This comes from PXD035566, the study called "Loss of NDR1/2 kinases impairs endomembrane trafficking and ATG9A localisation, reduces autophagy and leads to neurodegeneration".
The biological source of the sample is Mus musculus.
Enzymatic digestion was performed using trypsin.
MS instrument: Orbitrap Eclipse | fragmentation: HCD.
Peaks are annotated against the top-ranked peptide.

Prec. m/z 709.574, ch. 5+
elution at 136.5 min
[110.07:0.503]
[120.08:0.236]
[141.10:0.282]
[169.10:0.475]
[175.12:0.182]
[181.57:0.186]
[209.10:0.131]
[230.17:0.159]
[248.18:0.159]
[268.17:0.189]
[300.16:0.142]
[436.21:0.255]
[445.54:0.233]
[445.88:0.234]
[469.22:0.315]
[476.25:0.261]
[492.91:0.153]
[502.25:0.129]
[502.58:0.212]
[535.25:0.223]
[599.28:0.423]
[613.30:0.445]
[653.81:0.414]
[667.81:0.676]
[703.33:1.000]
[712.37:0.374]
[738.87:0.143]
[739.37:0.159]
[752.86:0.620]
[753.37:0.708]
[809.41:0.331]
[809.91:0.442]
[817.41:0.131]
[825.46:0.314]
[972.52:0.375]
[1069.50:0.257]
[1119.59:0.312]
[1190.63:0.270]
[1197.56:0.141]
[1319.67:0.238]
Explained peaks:
175.12: y1
476.25: y4
613.30: y5
712.37: y6
825.46: y7
972.52: y8
1119.59: y9
1190.63: y10
1319.67: y11
817.41: b5
1069.50: b7
535.25: b7^2
1197.56: b8
599.28: b8^2
667.81: b9^2
445.54: b9^3
703.33: b10^2
469.22: b10^3
752.86: b11^2
502.25: b11^3
809.41: b12^2
141.10: internal PA-CO
169.10: internal PA
209.10: internal HA
268.17: internal PAV
300.16: internal AVE
110.07: immonium H
120.08: immonium F
230.17: cleaved tag
445.88: b9^3 M+1
502.58: b11^3 M+1
753.37: b11^2 M+1
809.91: b12^2 M+1
Peptide: [TMT6plex]-ELEESHDQHAVLVLQPAVEAFFLVHATER 0.99
Modifications: a TMT 6/10/11-plex tag on the N-terminus
Chemical formula: C157[13C]4H248N41[15N]O48
Theoretical neutral mass: 3542.8361 Da
Explained intensity: 88%
Cleavages seen: 16 of 28
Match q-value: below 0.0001
Protein match: E3 ubiquitin-protein ligase HUWE1 (Huwe1, Q7TMY8)